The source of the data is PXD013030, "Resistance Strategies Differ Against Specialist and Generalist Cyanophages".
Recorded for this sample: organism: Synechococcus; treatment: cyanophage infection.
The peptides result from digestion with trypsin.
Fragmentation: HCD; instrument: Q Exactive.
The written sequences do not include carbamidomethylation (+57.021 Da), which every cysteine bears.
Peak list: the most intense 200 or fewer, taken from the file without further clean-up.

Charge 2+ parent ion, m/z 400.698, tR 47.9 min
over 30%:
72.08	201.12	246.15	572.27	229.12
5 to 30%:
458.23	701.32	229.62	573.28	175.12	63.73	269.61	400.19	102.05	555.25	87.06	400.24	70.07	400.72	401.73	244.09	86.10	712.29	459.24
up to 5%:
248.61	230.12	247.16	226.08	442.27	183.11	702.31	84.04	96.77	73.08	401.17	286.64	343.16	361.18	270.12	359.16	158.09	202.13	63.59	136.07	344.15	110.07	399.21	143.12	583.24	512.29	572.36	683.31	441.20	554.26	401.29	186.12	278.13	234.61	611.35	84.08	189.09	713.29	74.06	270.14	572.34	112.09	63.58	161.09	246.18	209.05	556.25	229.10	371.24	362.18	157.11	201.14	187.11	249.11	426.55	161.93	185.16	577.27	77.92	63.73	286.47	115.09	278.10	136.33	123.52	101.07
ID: VENPDAR
Match probability: 0.99
Alternative assignments: n/a
PTMs: none; Formula: C32H53N11O13; Matched intensity: 76%; Cleavages seen: 6 of 6
Interpreted peaks: 72.08 Imm-V, 201.12 a2, 246.15 y2, 572.27 y5, 229.12 b2, 458.23 y4, 701.32 y6, 573.28 y5 iso1, 175.12 y1, 102.05 Imm-E, 87.06 Imm-N, 70.07 Imm-P, 244.09 internal EN, 459.24 y4 iso1, 230.12 b2 iso1, 247.16 y2 iso1, 226.08 internal EN-18, 702.31 y6 iso1, 84.04 Imm-E-18, 73.08 Imm-V iso1, 286.64 y5^2, 343.16 b3, 361.18 y3, 158.09 y1-17, 202.13 a2 iso1, 344.15 y3-17, 683.31 y6-18, 441.20 y4-17, 554.26 y5-18, 278.13 y5-17^2, 112.09 Imm-R-17, 157.11 y1-18